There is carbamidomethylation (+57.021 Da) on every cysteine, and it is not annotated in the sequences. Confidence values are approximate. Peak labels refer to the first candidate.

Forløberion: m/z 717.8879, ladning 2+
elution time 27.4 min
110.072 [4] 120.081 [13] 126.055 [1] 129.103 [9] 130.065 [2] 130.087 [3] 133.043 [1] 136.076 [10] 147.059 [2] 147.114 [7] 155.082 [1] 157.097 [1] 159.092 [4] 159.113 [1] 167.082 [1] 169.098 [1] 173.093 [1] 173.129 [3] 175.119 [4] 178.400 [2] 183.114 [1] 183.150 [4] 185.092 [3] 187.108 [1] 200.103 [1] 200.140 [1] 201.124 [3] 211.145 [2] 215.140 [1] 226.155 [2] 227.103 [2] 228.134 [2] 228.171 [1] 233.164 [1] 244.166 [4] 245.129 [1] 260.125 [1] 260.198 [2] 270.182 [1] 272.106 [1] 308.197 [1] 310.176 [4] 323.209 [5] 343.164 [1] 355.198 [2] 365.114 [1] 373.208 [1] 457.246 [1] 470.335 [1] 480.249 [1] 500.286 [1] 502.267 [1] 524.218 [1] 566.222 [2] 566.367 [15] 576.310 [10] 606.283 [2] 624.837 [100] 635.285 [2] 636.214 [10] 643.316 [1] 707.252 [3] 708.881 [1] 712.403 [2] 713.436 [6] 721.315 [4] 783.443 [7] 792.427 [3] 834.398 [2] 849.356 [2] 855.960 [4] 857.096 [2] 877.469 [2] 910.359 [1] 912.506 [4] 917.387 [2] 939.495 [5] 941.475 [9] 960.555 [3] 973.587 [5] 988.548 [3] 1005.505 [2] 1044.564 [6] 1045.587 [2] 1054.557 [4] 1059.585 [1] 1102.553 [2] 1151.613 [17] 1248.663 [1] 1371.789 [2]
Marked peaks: 120.081 is imm. F, 129.103 is y1-H2O+, 130.087 is y1-NH3+, 136.076 is imm. Y, 147.114 is y1+, 157.097 is internal SP-CO, 159.113 is a2+, 167.082 is internal SP-H2O, 169.098 is b2-H2O+, 183.150 is internal PI-CO, 185.092 is internal SP, 187.108 is b2+, 200.103 is internal QA, 211.145 is internal PI, 308.197 is internal PPI, 310.176 is y2+, 457.246 is y3+, 480.249 is internal PPIGD, 576.310 is y10++, 624.837 is y11++, 708.881 is precursor-H2O++, 941.475 is y8+, 1054.557 is y9+, 1151.613 is y10+, 1248.663 is y11+
Candidate sequences:
  VSPPIGDLQAFYK, probability 0.99
Modified residues: none
Chemical formula: C68H103N15O19
Explained intensity: 55%
Bonds covered: 7 of 12
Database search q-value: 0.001

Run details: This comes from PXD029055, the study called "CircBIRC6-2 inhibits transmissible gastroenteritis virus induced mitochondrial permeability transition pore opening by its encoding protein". Sample source (organism): Sus scrofa domesticus. The sample: strain: IPEC-J2; material: cells; genotype: overexpression of Flag-BIRC6-236aa; treatment: TGEV infection; dose: 1 MOI; time: 12 h after infection; extract: anti-Flag immunoprecipitate. Digestion was done with trypsin. The mass spectrometer used was Orbitrap Fusion Lumos, with HCD as the fragmentation method.